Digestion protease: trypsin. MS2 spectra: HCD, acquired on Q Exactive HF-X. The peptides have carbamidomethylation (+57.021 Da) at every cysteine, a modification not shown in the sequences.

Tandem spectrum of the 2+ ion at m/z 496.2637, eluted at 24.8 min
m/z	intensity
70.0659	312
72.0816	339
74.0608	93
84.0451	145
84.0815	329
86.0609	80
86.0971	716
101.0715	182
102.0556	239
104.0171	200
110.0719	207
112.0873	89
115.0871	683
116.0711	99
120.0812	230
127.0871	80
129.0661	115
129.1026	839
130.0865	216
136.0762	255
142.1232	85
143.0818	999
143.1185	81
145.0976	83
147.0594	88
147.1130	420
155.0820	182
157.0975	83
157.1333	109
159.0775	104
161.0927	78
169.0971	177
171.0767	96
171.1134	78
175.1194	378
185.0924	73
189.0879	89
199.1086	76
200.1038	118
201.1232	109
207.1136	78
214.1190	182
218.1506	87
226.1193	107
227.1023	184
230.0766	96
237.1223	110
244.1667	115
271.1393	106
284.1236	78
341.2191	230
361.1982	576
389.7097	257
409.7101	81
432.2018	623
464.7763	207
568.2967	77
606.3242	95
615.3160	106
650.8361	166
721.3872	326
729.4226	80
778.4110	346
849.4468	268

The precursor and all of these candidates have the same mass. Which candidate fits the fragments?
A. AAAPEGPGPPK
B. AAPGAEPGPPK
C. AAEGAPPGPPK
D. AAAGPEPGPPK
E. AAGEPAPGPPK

Option D.

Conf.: secure
Explained peaks:
P immonium 70.0659
E-H2O immonium 84.0451
K-NH3 immonium 84.0815
E immonium 102.0556
a2 115.0871
y1-H2O 129.1026
y1-NH3 130.0865
b2 143.0818
y1 147.1130
internal AAG 200.1038
b3 214.1190
internal AGP 226.1193
y2 244.1667
b4 271.1393
internal GPE 284.1236
y3 341.2191
y7++ 361.1982
y8++ 389.7097
y6-H2O 606.3242
y7 721.3872
y8 778.4110
y9 849.4468